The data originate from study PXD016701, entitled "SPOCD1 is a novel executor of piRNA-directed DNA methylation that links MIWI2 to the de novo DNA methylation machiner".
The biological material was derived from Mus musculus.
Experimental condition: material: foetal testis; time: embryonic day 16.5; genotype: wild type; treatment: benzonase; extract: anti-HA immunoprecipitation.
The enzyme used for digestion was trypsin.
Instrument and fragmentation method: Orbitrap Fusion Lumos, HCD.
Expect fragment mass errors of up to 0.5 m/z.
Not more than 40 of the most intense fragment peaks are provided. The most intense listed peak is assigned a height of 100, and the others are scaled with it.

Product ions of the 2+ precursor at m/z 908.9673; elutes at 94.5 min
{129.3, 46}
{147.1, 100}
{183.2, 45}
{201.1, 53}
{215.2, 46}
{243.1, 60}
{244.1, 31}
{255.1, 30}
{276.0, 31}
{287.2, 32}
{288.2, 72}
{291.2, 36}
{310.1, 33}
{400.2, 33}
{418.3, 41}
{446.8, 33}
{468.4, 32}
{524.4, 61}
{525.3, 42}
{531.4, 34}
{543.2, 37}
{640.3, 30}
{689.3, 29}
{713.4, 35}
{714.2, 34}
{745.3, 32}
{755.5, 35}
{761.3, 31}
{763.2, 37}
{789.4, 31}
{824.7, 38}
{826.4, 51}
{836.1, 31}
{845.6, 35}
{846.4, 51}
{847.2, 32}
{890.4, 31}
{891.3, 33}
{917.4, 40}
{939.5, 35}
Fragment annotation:
288.2,y2 +LR
789.4,y7
846.4,y8 +G
917.4,y9 +A
243.1,b2 +EL
215.2,a2
847.2,y8 M+1
Rank 1: ELIENSVDAGATTIDLR (90%)
Mods: none; Theoretical neutral mass: 1815.9214 Da; Precursor mass error: -0.8 ppm; Cleavages seen: 5 of 16; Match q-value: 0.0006; Source protein: Mismatch repair endonuclease PMS2 (Pms2, P54279); Location: 41-57; Protein's organism: Mus musculus